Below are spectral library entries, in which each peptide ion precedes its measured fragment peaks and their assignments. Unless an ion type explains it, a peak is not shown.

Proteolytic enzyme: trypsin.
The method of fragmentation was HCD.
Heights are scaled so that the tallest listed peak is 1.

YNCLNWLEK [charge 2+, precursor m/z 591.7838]
84.045 0.07 immonium E-H2O
84.081 0.10 immonium K-NH3
86.097 0.76 immonium L/I
87.056 0.04 immonium N
102.056 0.04 immonium E
129.102 0.13 y1-H2O
130.086 0.08 y1-NH3
136.076 1.00 immonium Y
147.113 0.14 y1
159.092 0.07 immonium W
250.119 0.04 a2
258.145 0.07 y2-H2O
261.087 0.07 b2-NH3
273.135 0.03 int NW-CO
276.156 0.06 y2
278.114 0.09 b2
301.129 0.04 int NW
331.146 0.06 int NCL
381.124 0.04 b3
389.240 0.06 y3
414.213 0.05 int LNW
575.318 0.05 y4
689.364 0.08 y5
802.443 0.03 y6
905.457 0.10 y7
1002.471 0.03 y8-NH3
1019.495 0.05 y8
Confidence: 0.99

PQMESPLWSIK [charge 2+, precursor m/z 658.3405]
101.072 0.23 immonium Q
102.056 0.18 immonium E
104.053 0.08 immonium M
129.103 0.26 y1-H2O
130.087 0.21 y1-NH3
147.113 0.38 y1
159.092 0.24 immonium W
198.124 0.30 a2
226.119 1.00 b2
260.198 0.10 y2
347.229 0.27 y3
357.160 0.10 b3
484.259 0.08 int SPLW
533.310 0.22 y4
600.807 0.12 y10-H2O^2
743.445 0.25 y6
830.478 0.19 y7
959.524 0.16 y8
1090.560 0.36 y9
1201.596 0.09 y10-NH3
Confidence: 0.99

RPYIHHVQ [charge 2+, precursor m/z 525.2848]
84.045 0.05 immonium Q-NH3
110.072 1.00 immonium H
112.088 0.05 immonium R-NH3
136.076 0.09 immonium Y
147.077 0.16 y1
237.134 0.06 b2-NH3
246.146 0.09 y2
383.207 0.07 y3
402.719 0.21 b6^2
452.252 0.07 b7^2
530.314 0.06 b4
639.375 0.09 a5
667.372 0.53 b5
804.434 0.06 b6
Confidence: 0.95

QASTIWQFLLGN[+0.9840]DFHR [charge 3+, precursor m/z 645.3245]
159.091 0.50 immonium W
172.108 0.09 a2
175.119 0.44 y1
183.077 0.08 b2-NH3
200.103 0.11 b2
389.219 0.13 int QFL
459.246 0.34 y3
483.257 0.22 b5-H2O
574.272 0.36 y4
746.323 1.00 y6
797.405 0.15 b7-H2O
859.401 0.56 y7
972.499 0.16 y8
1119.567 0.27 y9
Confidence: 0.98